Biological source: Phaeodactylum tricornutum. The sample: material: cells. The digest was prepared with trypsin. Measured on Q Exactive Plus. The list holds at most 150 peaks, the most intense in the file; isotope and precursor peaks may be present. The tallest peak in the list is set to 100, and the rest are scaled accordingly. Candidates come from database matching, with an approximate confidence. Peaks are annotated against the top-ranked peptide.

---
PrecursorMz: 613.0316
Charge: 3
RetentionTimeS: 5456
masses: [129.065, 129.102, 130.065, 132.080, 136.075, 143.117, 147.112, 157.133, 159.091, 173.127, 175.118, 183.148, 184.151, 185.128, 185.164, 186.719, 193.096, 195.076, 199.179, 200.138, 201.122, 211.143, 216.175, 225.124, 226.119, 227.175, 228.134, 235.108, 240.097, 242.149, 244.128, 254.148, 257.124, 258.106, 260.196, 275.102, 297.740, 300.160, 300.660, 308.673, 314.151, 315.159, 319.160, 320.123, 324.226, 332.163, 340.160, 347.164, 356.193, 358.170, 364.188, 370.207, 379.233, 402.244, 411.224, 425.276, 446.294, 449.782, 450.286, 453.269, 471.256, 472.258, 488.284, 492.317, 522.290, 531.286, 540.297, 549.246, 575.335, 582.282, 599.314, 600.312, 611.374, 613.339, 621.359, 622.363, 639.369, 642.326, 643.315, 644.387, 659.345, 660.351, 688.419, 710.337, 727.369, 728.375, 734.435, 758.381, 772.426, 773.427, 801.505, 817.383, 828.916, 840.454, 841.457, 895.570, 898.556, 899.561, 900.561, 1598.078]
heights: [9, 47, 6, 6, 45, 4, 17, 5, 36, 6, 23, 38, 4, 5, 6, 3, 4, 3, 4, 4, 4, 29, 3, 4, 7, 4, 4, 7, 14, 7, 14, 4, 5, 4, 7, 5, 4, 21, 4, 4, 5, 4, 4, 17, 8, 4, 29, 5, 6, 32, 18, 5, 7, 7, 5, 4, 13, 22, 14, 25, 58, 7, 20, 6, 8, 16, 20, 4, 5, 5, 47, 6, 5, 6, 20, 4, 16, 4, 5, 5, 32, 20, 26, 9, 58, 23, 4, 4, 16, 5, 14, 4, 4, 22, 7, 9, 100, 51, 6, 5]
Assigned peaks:
147.112,y1 +K
260.196,y2 +I
446.294,y4 +SV
575.335,y5 +E
688.419,y6 +L
801.505,y7 +L
898.556,y8 +P
449.782,y8²⁺
244.128,b2 +[Carbamidomethyl]-VS
358.170,b3 +N
471.256,b4 +L
599.314,b5 +Q
727.369,b6 +Q
840.454,b7 +L
611.374,y11-NH3²⁺
226.119,b2-H2O
340.160,b3-H2O
582.282,b5-NH3
710.337,b6-NH3
129.102,a1
183.148,PL-CO internal
199.179,LL-CO internal
200.138,NL-CO internal
211.143,PL internal
227.175,LL internal
228.134,NL internal
242.149,LQ internal
257.124,QQ internal
324.226,PLL internal
356.193,NLQ internal
370.207,LQQ internal
453.269,PLLE internal
540.297,PLLES internal
639.369,PLLESV internal
184.151,PL-CO internal isotope
450.286,y8²⁺ isotope
472.258,b4 isotope
728.375,b6 isotope
841.457,b7 isotope
899.561,y8 isotope
900.561,y8 2nd isotope
Ranked matches:
1) [Carbamidomethyl]-VSNLQQLVPLLESVIK	moderate
Observed mass: 1836.073 Da